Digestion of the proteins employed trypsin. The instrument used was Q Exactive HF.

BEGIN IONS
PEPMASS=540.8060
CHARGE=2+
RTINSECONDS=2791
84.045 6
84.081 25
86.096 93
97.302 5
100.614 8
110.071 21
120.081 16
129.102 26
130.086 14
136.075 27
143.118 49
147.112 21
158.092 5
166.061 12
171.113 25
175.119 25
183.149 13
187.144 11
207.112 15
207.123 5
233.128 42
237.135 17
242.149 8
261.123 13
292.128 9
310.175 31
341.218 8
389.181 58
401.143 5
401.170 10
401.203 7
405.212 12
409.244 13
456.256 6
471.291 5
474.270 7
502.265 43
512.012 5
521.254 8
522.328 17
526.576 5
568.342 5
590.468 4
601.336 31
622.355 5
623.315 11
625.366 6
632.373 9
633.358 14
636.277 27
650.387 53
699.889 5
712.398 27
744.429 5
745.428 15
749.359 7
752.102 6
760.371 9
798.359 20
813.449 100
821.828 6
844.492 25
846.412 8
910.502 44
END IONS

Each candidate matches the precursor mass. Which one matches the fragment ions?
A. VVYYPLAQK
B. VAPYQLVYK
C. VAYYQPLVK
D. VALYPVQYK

(B)
Matches (b and y ions) = 1 for A, 8 for B, 3 for C and 4 for D.

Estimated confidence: 99%
Labelled peaks:
  84.045 imm Q-NH3
  84.081 imm K-NH3
  86.096 imm L/I
  129.102 y1-H2O
  130.086 y1-NH3
  136.075 imm Y
  143.118 a2
  147.112 y1
  171.113 b2
  233.128 int PY-CO
  242.149 int QL
  261.123 int PY
  292.128 int YQ
  310.175 y2
  341.218 int QLV
  389.181 int PYQ
  405.212 int YQL
  409.244 y3
  502.265 int PYQL
  522.328 y4
  601.336 int PYQLV
  633.358 y5-NH3
  650.387 y5
  813.449 y6
  910.502 y7